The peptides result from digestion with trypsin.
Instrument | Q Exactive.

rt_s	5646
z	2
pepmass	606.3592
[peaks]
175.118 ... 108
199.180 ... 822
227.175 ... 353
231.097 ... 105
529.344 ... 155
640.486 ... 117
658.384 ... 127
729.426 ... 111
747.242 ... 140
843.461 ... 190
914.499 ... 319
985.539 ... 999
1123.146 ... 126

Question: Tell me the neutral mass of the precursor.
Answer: By the relation M = (m/z − 1.00728) × 2, M is 1210.704 Da.

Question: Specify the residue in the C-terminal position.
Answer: Arginine (R)

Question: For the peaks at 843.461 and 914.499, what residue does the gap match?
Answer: Gap 71.038: alanine (A), residue mass 71.037.

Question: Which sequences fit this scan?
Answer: IIAANAEAIVAR - very strong, 99%

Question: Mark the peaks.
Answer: 175.12 -> y_1 | 199.18 -> a_2 | 227.18 -> b_2 | 529.34 -> y_5 | 658.38 -> y_6 | 729.43 -> y_7 | 843.46 -> y_8 | 914.50 -> y_9 | 985.54 -> y_10